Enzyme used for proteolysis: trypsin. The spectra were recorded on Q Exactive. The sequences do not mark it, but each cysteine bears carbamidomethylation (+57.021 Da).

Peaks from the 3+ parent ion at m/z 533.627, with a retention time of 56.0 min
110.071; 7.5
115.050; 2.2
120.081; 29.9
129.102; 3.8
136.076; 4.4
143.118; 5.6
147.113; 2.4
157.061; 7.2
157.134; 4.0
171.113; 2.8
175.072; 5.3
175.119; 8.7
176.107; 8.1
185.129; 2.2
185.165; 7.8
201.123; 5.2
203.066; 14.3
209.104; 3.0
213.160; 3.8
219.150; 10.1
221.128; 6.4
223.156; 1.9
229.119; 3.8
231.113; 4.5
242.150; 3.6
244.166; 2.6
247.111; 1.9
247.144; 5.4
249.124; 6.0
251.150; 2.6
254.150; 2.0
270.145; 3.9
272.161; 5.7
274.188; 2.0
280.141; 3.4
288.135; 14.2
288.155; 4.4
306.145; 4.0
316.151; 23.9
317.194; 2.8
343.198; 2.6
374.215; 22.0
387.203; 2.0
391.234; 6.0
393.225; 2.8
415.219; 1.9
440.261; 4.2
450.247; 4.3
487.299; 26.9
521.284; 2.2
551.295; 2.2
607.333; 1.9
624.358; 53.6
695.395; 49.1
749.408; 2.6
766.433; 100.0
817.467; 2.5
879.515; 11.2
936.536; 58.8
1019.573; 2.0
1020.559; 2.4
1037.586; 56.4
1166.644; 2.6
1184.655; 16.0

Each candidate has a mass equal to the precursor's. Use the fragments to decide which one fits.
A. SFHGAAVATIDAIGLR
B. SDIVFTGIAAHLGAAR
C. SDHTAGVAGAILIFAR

B, i.e. SDIVFTGIAAHLGAAR. Matched b and y fragment ions: 1 for A, 15 for B and 3 for C.

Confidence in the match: secure, 99%
What each peak is: {"imm(H)": 110.071, "imm(F)": 120.081, "int(GI-CO)": 143.118, "int(IA-CO)": 157.134, "int(GI)": 171.113, "a2": 175.072, "y1": 175.119, "int(IA)": 185.129, "int(IV-CO)": 185.165, "int(DI-CO)": 201.123, "b2": 203.066, "int(AH)": 209.104, "int(IV)": 213.160, "int(VF-CO)": 219.150, "int(FT-CO)": 221.128, "int(HL-CO)": 223.156, "int(DI)": 229.119, "int(FT-H2O)": 231.113, "int(GIA)": 242.150, "int(VF)": 247.144, "int(FT)": 249.124, "int(HL)": 251.150, "int(TGI-H2O)": 254.150, "int(TGI)": 272.161, "int(AAH)": 280.141, "int(FTG-H2O)": 288.135, "a3": 288.155, "int(FTG)": 306.145, "b3": 316.151, "y3": 317.194, "int(TGIA)": 343.198, "y4": 374.215, "int(IAAH)": 393.225, "b4": 415.219, "y9^2": 440.261, "y5": 487.299, "y6-NH3": 607.333, "y6": 624.358, "y7": 695.395, "y8-NH3": 749.408, "y8": 766.433, "y9": 879.515, "y10": 936.536, "y11-H2O": 1019.573, "y11-NH3": 1020.559, "y11": 1037.586, "y12-H2O": 1166.644, "y12": 1184.655}